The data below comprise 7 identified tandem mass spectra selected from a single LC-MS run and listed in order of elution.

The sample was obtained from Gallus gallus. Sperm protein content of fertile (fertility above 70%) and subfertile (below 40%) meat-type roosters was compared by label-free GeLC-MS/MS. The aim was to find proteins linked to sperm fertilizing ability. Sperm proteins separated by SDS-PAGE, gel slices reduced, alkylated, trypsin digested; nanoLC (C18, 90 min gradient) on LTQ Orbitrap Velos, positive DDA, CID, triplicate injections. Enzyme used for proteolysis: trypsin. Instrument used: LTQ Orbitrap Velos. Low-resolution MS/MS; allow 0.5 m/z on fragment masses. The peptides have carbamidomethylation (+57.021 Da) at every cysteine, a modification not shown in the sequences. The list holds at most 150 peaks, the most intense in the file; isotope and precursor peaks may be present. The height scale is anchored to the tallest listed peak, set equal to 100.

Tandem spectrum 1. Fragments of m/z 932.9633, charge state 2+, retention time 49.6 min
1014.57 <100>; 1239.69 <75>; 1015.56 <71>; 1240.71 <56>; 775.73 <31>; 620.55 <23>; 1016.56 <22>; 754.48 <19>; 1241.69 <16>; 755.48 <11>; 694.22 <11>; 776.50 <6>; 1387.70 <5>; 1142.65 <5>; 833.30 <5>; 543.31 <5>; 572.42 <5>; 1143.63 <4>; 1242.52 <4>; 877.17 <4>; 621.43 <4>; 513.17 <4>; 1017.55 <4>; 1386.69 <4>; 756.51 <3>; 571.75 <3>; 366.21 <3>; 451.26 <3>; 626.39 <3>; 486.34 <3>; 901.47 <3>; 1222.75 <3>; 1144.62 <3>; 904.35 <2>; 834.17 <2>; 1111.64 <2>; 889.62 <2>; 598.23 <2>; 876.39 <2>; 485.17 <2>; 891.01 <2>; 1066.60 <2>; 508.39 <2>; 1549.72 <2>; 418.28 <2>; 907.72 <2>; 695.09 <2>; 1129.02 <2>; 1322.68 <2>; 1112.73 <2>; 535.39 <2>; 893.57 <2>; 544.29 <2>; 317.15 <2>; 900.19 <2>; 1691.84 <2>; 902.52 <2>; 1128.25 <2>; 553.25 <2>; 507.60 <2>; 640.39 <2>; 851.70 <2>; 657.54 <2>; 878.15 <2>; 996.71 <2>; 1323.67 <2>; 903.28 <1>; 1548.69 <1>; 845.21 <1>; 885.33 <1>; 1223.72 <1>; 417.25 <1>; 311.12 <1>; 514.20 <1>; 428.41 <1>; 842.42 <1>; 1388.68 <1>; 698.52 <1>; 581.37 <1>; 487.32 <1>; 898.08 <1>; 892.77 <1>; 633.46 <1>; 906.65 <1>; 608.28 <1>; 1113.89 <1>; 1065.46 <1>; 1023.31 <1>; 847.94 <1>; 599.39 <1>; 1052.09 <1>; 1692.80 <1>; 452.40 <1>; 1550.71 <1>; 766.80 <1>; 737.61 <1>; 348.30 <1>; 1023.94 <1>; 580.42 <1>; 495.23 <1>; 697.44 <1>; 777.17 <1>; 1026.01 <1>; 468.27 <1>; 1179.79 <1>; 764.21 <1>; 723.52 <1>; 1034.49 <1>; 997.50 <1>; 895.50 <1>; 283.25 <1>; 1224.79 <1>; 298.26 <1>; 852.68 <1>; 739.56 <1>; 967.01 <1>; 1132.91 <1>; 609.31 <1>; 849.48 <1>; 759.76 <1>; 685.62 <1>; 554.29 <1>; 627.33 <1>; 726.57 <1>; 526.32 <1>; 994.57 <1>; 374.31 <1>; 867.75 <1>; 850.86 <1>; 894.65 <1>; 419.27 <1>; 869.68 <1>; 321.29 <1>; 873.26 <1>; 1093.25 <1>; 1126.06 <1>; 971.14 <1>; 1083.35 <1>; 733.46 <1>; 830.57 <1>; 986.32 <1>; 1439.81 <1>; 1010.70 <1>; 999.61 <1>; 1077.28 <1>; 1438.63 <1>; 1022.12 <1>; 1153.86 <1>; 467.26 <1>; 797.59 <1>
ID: ISDYFPKPYPNPEAAR
Reliability: near certain, 99%
Next best: n/a
Molecular formula: C87H125N21O25
Peak annotations:
543.31: y5
754.48: y7
1014.57: y9
1142.65: y10
571.75: y10++
1239.69: y11
620.55: y11++
1386.69: y12
694.22: y12++
1549.72: y13
775.73: y13++
876.39: y15++
626.39: b5
1111.64: b9
1222.75: y11-NH3
451.26: a4
598.23: a5
544.29: y5 13C
627.33: b5 13C
755.48: y7 13C
1015.56: y9 13C
1112.73: b9 13C
1143.63: y10 13C
1223.72: y11-NH3 13C
1240.71: y11 13C
1550.71: y13 13C

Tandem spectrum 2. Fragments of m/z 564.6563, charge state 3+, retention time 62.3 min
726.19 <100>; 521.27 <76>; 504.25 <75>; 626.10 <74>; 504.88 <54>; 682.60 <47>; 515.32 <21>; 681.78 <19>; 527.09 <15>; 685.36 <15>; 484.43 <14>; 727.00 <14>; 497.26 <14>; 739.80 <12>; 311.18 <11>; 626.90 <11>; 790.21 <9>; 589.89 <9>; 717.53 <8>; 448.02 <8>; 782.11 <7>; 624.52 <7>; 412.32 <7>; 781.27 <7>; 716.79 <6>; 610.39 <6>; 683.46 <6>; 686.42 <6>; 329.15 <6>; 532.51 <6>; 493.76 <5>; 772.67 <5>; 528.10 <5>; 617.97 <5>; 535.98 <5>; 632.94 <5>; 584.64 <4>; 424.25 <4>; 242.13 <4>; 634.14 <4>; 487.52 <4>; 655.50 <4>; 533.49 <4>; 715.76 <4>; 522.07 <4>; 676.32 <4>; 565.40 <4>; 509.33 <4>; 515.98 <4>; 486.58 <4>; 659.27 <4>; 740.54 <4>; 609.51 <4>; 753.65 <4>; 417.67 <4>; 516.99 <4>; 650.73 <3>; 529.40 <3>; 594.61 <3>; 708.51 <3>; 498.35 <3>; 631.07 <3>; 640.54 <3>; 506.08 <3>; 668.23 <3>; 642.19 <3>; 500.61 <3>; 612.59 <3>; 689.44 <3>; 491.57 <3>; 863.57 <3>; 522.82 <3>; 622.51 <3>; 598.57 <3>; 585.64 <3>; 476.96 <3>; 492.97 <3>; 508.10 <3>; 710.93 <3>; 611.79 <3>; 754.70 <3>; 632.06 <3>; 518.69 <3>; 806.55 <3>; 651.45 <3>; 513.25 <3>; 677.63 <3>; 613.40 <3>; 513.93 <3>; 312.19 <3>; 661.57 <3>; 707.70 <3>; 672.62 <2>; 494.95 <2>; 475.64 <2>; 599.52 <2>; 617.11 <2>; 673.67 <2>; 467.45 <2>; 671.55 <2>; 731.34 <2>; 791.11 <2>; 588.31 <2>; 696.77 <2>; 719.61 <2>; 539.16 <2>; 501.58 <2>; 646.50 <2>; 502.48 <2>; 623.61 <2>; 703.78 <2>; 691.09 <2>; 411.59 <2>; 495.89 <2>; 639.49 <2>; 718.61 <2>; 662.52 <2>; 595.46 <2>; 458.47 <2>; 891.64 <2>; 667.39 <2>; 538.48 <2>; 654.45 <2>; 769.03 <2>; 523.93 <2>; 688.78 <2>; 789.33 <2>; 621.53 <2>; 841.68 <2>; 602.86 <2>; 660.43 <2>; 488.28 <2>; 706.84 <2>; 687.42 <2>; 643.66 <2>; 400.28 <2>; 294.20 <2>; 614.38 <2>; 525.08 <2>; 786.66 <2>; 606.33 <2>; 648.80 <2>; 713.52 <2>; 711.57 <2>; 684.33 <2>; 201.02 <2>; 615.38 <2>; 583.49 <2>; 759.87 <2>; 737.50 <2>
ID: (+42.01)-AQSLKDLAGRLPAGPR
Reliability: near certain, 99%
Next best: n/a
Molecular formula: C73H126N24O22
Peak annotations:
497.26: y5
610.39: y6
504.25: y10++
626.10: y12++
726.19: y14++
484.43: y14+++
790.21: y15++
527.09: y15+++
242.13: b2
685.36: b6
311.18: b3-H2O or y3-H2O
682.60: y13++ or b13++
498.35: y5 13C
686.42: b6 13C

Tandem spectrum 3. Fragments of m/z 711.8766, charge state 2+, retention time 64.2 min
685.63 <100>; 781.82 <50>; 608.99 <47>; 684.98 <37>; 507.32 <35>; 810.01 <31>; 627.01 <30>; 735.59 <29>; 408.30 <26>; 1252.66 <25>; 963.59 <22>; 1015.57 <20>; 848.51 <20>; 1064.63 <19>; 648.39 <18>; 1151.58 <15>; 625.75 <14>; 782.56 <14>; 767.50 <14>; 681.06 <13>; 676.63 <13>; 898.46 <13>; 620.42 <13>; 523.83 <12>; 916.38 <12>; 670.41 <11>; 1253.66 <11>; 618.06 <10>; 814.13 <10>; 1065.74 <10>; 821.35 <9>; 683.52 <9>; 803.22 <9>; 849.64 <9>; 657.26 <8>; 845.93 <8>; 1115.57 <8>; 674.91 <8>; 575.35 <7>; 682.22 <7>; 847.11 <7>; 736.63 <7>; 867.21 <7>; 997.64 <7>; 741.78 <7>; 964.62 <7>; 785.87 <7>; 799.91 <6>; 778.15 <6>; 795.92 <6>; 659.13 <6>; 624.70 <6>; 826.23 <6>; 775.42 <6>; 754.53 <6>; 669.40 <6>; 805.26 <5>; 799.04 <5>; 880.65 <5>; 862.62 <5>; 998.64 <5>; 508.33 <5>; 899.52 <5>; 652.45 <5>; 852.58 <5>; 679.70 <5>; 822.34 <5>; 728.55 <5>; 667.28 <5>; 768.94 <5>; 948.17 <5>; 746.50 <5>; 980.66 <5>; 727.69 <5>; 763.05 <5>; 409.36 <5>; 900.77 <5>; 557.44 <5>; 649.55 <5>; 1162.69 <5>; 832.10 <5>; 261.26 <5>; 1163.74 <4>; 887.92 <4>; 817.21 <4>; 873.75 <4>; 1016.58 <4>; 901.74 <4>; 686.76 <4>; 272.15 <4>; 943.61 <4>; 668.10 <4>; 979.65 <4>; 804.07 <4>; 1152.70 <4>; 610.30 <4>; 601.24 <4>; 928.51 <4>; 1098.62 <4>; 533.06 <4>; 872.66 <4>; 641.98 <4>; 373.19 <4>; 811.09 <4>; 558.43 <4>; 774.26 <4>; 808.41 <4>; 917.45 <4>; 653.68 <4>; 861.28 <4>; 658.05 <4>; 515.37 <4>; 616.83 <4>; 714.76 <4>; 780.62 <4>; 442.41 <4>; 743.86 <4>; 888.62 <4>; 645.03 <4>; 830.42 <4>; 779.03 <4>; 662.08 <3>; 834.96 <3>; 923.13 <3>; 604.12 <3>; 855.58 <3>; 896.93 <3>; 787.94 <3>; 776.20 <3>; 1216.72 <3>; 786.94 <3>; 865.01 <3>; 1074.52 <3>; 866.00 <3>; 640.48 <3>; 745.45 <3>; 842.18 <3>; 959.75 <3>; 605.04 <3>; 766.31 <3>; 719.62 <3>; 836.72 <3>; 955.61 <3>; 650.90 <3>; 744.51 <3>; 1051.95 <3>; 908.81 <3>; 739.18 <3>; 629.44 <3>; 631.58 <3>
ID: AVTSTDIDIVFNK
Reliability: near certain, 99%
Next best: n/a
Molecular formula: C63H103N15O22
Peak annotations:
261.26: y2
408.30: y3
507.32: y4
620.42: y5
848.51: y7
963.59: y8
1064.63: y9
1151.58: y10
1252.66: y11
627.01: y11++
676.63: y12++
272.15: b3
575.35: b6
916.38: b9
1015.57: b10
1162.69: b11
523.83: y9-H2O++
670.41: b7-H2O
898.46: b9-H2O
409.36: y3 13C
508.33: y4 13C
849.64: y7 13C
899.52: b9-H2O 13C
917.45: b9 13C
964.62: y8 13C
1016.58: b10 13C
1065.74: y9 13C
1152.70: y10 13C
1253.66: y11 13C

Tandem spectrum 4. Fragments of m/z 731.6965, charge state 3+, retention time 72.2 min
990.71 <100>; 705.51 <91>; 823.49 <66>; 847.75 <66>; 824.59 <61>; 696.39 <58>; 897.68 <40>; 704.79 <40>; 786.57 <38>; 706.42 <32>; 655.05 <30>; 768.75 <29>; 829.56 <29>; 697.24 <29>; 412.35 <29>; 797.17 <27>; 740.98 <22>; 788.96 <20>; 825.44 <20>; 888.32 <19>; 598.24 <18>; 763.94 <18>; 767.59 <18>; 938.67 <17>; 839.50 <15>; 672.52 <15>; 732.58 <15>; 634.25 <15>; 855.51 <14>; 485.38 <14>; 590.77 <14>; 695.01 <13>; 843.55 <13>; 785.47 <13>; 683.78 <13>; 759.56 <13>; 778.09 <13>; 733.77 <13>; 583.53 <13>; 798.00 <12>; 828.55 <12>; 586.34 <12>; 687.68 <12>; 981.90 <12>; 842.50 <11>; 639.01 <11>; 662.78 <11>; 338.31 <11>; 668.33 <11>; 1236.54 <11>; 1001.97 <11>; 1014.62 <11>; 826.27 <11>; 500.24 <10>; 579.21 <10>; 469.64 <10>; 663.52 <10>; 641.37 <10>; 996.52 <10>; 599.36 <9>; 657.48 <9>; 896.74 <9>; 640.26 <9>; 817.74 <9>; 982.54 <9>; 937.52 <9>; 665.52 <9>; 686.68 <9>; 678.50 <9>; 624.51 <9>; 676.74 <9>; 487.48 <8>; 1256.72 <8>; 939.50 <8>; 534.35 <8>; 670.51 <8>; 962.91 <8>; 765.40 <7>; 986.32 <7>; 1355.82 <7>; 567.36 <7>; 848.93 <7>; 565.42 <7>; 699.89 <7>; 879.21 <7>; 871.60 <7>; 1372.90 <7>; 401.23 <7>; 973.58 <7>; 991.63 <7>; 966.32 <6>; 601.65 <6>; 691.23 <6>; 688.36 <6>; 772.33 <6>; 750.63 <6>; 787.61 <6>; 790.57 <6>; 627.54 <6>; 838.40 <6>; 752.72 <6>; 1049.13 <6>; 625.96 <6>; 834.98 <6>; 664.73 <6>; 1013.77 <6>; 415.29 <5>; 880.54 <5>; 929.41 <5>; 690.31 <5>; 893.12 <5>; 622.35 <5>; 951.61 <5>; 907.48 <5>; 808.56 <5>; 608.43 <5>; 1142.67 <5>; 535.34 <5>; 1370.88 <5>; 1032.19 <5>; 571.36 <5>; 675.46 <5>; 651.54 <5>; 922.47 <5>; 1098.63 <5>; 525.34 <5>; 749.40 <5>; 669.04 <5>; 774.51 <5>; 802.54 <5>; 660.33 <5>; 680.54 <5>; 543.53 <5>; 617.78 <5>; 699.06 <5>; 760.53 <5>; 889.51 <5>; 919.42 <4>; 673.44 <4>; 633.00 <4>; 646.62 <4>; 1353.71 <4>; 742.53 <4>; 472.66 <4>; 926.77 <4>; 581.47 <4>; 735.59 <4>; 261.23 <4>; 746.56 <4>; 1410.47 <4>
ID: TLWVTLAGDGNQNPQLM(+15.99)YR
Reliability: near certain, 99%
Next best: n/a
Molecular formula: C96H149N27O30S
Peak annotations:
338.31: y2
485.38: y3
598.24: y4
823.49: y6
412.35: y6++
937.52: y7
590.77: y9++
1236.54: y10
704.79: y12++
797.17: y14++
847.75: y15++
401.23: b3
500.24: b4
785.47: b7
842.50: b8
1014.62: b10
1256.72: b12
996.52: b10-H2O
676.74: y11++ or b13-H2O++
599.36: y4 13C

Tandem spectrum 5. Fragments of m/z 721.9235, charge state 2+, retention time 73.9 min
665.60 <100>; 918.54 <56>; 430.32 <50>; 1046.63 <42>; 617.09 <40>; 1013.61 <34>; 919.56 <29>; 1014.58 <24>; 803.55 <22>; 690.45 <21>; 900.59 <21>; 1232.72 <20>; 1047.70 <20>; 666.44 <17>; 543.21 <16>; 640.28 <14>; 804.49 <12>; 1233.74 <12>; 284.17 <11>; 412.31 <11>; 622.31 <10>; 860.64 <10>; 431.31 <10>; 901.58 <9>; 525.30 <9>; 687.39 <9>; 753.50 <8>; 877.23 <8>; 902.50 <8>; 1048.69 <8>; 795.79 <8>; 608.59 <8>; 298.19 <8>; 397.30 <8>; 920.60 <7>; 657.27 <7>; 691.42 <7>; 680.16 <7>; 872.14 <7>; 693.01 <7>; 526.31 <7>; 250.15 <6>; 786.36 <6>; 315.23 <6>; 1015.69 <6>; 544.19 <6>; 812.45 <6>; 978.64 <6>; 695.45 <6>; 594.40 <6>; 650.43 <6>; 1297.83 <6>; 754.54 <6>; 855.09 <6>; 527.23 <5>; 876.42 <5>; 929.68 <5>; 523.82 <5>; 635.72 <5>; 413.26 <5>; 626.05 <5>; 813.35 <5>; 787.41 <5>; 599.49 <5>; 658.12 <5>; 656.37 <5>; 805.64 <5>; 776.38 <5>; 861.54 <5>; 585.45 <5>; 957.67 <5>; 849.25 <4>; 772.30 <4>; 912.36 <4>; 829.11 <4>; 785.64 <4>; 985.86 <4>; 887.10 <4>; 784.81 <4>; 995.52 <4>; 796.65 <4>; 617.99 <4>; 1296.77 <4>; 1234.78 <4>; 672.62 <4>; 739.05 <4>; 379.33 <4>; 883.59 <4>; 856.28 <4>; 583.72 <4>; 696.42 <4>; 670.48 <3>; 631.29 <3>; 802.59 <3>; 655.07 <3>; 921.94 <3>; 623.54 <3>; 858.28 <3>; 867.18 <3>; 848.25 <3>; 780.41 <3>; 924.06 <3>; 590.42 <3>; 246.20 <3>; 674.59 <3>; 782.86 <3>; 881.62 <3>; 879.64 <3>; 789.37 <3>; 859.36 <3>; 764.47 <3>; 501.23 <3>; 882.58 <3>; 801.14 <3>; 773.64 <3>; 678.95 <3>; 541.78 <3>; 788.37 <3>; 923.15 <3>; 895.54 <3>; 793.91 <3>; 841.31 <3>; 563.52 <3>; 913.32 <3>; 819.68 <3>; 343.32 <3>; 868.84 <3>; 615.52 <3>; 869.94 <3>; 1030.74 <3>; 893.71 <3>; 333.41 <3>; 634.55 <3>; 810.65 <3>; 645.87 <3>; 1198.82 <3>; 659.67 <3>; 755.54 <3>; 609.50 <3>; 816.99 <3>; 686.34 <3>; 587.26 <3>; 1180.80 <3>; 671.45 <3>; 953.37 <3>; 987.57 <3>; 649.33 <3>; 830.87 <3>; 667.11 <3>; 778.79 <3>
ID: LPWKDLFLPSVK
Reliability: near certain, 99%
Next best: n/a
Molecular formula: C72H111N15O16
Peak annotations:
246.20: y2
430.32: y4
690.45: y6
803.55: y7
918.54: y8
1046.63: y9
1232.72: y10
617.09: y10++
665.60: y11++
397.30: b3
525.30: b4
640.28: b5
753.50: b6
1013.61: b8
1296.77: b11
315.23: y3-H2O
412.31: y4-H2O
622.31: b5-H2O
900.59: b7 or y8-H2O
431.31: y4 13C
691.42: y6 13C
804.49: y7 13C
919.56: y8 13C
1014.58: b8 13C
1047.70: y9 13C
1233.74: y10 13C

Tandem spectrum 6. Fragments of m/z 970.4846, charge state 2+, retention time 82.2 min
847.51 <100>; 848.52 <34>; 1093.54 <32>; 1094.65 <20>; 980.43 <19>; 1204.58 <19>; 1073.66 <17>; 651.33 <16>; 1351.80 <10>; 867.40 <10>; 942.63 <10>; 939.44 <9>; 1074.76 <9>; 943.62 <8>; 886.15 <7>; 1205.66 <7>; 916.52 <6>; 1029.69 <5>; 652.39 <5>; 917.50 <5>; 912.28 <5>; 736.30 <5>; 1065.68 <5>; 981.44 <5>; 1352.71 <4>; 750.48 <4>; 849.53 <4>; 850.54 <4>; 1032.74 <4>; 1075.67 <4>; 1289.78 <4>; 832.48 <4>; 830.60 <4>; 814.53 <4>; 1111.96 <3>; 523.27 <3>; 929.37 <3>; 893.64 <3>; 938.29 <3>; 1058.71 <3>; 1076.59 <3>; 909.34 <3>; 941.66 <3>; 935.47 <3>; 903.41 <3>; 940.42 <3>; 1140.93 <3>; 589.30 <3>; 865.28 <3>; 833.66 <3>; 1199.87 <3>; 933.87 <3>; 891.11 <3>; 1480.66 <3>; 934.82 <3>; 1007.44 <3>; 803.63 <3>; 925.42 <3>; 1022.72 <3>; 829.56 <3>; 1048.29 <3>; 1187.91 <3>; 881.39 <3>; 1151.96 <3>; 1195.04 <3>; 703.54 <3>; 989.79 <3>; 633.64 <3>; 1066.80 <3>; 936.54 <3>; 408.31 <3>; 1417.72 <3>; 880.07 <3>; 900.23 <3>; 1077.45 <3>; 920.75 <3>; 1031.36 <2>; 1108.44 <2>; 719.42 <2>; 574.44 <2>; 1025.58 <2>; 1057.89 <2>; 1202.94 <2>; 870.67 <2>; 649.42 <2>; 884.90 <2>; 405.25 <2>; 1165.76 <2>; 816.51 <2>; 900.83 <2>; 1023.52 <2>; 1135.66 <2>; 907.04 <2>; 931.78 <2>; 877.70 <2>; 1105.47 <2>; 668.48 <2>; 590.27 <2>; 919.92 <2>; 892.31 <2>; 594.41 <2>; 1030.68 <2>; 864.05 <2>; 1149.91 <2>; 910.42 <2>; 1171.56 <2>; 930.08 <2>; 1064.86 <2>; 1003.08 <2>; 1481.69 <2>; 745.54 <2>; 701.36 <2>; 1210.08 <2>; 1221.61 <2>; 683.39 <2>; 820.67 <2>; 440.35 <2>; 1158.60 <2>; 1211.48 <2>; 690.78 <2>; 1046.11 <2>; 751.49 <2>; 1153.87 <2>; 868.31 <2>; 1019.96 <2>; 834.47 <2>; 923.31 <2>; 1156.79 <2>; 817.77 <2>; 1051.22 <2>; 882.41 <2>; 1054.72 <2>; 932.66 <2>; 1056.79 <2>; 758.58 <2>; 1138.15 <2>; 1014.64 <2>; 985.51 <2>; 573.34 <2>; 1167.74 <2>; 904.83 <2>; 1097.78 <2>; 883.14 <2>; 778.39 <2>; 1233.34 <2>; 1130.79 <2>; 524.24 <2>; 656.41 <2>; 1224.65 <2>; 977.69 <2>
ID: LAM(+15.99)QEFMILPVGADNFK
Reliability: near certain, 99%
Next best: n/a
Molecular formula: C88H138N20O25S2
Peak annotations:
408.31: y3
523.27: y4
594.41: y5
651.33: y6
750.48: y7
847.51: y8
1073.66: y10
1204.58: y11
1351.80: y12
589.30: b5
736.30: b6
867.40: b7
980.43: b8
1093.54: b9
1289.78: b11
1417.72: b13
942.63: y9-H2O
719.42: b6-NH3
524.24: y4 13C
652.39: y6 13C
751.49: y7 13C
848.52: y8 13C
868.31: b7 13C
981.44: b8 13C
1074.76: y10 13C
1094.65: b9 13C
1205.66: y11 13C
1352.71: y12 13C

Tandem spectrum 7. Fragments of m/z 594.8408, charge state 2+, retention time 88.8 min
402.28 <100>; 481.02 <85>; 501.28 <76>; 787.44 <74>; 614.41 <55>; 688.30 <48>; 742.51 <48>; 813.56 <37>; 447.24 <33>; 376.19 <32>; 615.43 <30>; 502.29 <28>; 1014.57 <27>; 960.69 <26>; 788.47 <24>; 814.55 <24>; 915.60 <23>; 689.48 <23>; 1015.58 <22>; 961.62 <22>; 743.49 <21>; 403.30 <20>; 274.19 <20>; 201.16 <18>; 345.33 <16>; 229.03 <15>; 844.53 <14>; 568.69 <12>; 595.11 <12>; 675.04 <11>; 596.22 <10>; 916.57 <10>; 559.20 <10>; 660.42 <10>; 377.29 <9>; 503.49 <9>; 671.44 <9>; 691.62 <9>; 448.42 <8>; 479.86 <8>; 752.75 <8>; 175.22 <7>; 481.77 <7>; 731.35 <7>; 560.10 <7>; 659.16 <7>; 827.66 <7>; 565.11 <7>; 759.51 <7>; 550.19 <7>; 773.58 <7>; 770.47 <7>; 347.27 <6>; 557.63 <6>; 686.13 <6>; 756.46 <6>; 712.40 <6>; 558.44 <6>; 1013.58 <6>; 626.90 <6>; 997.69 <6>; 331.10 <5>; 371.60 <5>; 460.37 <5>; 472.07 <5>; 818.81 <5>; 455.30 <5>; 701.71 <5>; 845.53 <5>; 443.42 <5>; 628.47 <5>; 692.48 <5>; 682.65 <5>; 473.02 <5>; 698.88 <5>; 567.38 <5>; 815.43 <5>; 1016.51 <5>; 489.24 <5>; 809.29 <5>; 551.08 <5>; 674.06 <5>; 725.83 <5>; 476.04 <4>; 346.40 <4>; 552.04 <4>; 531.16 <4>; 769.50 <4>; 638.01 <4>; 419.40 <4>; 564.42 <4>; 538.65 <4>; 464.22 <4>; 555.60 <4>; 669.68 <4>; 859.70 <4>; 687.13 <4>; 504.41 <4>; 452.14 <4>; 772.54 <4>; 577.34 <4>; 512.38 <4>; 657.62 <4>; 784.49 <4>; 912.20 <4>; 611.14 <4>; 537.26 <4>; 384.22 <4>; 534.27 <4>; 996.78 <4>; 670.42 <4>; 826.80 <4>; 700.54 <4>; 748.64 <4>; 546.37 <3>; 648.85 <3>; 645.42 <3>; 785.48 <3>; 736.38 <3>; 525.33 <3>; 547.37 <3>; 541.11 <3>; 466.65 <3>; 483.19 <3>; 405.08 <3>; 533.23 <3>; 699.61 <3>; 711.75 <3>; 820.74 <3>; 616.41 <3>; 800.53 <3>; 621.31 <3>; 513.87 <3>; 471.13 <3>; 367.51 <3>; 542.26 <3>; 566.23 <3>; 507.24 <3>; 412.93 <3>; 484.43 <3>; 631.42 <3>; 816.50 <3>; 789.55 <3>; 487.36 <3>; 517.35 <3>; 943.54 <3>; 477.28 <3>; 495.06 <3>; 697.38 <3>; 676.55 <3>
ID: DIFAQIVGAVR
Reliability: near certain, 99%
Next best: n/a
Molecular formula: C54H89N15O15
Peak annotations:
175.22: y1
274.19: y2
345.33: y3
402.28: y4
501.28: y5
614.41: y6
742.51: y7
813.56: y8
960.69: y9
481.02: y9++
229.03: b2
376.19: b3
447.24: b4
688.30: b6
787.44: b7
844.53: b8
915.60: b9
1014.57: b10
671.44: b6-NH3
770.47: b7-NH3
201.16: a2
660.42: a6
377.29: b3 13C
403.30: y4 13C
448.42: b4 13C
502.29: y5 13C
689.48: b6 13C
743.49: y7 13C
788.47: b7 13C
814.55: y8 13C
845.53: b8 13C
916.57: b9 13C